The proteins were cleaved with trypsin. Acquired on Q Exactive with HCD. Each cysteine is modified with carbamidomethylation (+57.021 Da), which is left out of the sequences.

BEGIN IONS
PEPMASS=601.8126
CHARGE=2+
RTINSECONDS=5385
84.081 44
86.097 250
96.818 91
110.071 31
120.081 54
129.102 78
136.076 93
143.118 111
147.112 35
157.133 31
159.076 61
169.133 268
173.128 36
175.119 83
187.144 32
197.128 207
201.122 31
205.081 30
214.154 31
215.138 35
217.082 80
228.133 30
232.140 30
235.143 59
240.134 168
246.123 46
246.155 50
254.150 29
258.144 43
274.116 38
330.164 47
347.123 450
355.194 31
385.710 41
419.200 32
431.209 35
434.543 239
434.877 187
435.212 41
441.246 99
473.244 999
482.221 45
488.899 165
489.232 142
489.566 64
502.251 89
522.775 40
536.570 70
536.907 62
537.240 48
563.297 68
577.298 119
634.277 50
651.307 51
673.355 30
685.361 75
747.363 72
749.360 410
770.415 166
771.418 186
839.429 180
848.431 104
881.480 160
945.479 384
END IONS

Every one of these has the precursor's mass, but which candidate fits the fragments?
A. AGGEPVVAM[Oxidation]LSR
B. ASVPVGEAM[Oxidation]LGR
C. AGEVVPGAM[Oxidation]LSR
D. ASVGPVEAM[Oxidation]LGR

B, peptide ASVPVGEAM[Oxidation]LGR. For the b and y ions, the match counts are 1 for A, 11 for B, 1 for C and 8 for D.

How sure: 0.99
Explained peaks:
immonium L/I	86.097
b2	159.076
y1	175.119
y2	232.140
b3-18	240.134
internal PVG	254.150
b3	258.144
b4	355.194
y9-64^2	441.246
y9^2	473.244
y10^2	522.775
y5	563.297
y7-64	685.361
y7	749.360
y8	848.431
y9-64	881.480
y9	945.479